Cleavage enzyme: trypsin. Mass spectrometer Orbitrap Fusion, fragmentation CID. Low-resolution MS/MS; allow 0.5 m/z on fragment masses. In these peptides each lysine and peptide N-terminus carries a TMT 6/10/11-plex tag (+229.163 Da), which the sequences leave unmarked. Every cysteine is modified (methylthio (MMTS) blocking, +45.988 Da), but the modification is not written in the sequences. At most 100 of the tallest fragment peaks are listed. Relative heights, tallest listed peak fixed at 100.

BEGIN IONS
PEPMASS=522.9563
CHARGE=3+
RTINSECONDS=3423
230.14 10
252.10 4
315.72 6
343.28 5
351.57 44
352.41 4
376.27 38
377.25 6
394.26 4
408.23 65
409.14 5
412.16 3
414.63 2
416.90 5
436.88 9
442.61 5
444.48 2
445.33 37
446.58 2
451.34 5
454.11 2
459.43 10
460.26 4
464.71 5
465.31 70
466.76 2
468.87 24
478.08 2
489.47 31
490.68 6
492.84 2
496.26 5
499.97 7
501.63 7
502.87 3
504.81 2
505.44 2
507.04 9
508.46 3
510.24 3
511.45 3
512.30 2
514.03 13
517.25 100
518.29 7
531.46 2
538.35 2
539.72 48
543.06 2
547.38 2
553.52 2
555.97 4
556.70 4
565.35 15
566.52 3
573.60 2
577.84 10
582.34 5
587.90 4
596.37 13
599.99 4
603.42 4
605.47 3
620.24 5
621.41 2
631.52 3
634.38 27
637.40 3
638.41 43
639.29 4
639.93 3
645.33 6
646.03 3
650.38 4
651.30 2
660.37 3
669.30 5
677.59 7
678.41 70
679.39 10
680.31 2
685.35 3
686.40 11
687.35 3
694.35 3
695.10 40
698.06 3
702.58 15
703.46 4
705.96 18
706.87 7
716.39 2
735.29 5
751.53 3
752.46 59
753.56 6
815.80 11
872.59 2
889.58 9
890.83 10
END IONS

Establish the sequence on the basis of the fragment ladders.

Precursor neutral mass is 1565.847 Da (m/z 522.9563, charge state 3+).

For the y series, read from the C-terminus and start from water plus a proton (19.018):
y1 376.27: +357.25 = K(+229.16)
y2 489.47: +113.20 = L/I
y3 638.41: +148.94 = C(+45.99)
y4 752.46: +114.05 = N
y5 889.58: +137.12 = H
From the last y ion to the whole peptide (MH+): 677.27 = a stretch that the mass alone does not identify

Take a proton (1.007) as the start and read the b series from the N-terminus:
b ion 565.35: +564.34 = possibly C(+45.99) + W, after taking off the terminal +229.16 (order not shown)
b ion 678.41: +113.06 = L/I

These steps get as far as <gap 564.34>LHNCLK, leaving the gaps open. Any L could be I.

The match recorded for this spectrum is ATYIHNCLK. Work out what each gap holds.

- [TMT6plex]-ATY: calculated 564.311, observed 564.34
Total: 1565.846 Da calculated, 1565.847 Da from the precursor.

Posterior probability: 99%
Peak labels: y1 (376.27), y1 13C (377.25), b5(2+) (408.23), y5(2+) (445.33), b6(2+) (465.31), y2 (489.47), precursor-H2O(3+) (517.25), b7(2+) (539.72), b3-H2O (547.38), b3 (565.35), b3 13C (566.52), b8(2+) (596.37), y3 (638.41), y3 13C (639.29), b4 (678.41), b4 13C (679.39), y4 (752.46), y4 13C (753.56), y5 (889.58)